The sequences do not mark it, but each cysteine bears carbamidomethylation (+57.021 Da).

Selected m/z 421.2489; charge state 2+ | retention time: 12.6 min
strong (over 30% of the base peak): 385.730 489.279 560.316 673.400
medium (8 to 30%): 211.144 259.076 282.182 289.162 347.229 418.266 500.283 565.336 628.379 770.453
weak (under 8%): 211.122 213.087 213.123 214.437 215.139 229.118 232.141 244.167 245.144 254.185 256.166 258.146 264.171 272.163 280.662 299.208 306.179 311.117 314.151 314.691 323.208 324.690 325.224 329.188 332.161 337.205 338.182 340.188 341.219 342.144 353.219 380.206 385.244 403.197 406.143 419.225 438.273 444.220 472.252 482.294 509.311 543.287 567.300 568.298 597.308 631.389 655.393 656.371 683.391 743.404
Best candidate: APLAK[Lactyl]GGR, probability 75%
Precursor neutral mass: 840.483 Da
Assigned peaks: 211.144 = internal PL, 232.141 = y2, 244.167 = internal AK[Lactyl]-CO, 245.144 = y4(2+), 254.185 = a3, 258.146 = internal K[Lactyl]G, 264.171 = b3-H2O, 272.163 = internal AK[Lactyl], 280.662 = y5(2+), 282.182 = b3, 289.162 = y3, 325.224 = a4, 337.205 = y6(2+), 353.219 = b4, 385.244 = internal LAK[Lactyl], 385.730 = y7(2+), 472.252 = y4-NH3, 482.294 = internal PLAK[Lactyl], 489.279 = y4, 543.287 = y5-NH3, 560.316 = y5, 656.371 = y6-NH3, 673.400 = y6, 770.453 = y7

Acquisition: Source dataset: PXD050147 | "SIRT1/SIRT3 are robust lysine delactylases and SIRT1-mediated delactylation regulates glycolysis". The sample was sourced from Homo sapiens. Recorded for this sample: strain: HepG2; material: cells; health: hepatoblastoma; genotype: SIRT1 knockout; extract: lysine lactylation peptide enrichment (pan anti-Kla). The peptides come from proteins digested with trypsin. The measurements used Q Exactive HF as the mass spectrometer and HCD for fragmentation.